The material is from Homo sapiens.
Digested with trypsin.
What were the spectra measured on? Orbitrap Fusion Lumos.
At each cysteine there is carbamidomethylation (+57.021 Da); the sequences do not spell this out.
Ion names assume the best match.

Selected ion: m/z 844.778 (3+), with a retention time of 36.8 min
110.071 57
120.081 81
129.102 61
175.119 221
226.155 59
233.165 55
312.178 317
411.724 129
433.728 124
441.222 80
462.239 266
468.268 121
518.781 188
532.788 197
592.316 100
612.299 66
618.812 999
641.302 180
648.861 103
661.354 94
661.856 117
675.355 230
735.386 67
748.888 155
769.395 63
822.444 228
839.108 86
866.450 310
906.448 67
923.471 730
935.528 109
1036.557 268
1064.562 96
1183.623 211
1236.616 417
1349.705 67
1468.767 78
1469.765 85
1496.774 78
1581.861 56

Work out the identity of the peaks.
175.119  y1 +R
312.178  y2 +H
441.222  y3 +E
641.302  y5 +AE
769.395  y6 +K
866.450  y7 +P
433.728  y7++
923.471  y8 +G
462.239  y8++
1036.557  y9 +I
518.781  y9++
1183.623  y10 +F
592.316  y10++
648.861  y11++ +I
1468.767  y13 +GD
822.444  b8
411.724  b8++
935.528  b9 +L
468.268  b9++
1064.562  b10 +E
532.788  b10++
1236.616  b12 +GD
618.812  b12++
1349.705  b13 +I
675.355  b13++
1496.774  b14 +F
748.888  b14++
906.448  y8-NH3
839.108  p-NH3+++
226.155  PK internal
110.071  H immonium
120.081  F immonium
1469.765  y13 13C

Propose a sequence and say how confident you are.
HVRVMAGALEGDIFIGPKAEEHR
Confidence: 0.99

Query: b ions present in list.
b8, b9, b10, b12, b13 and b14.

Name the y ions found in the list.
y1, y2, y3, y5, y6, y7, y8, y9, y10, y11 and y13.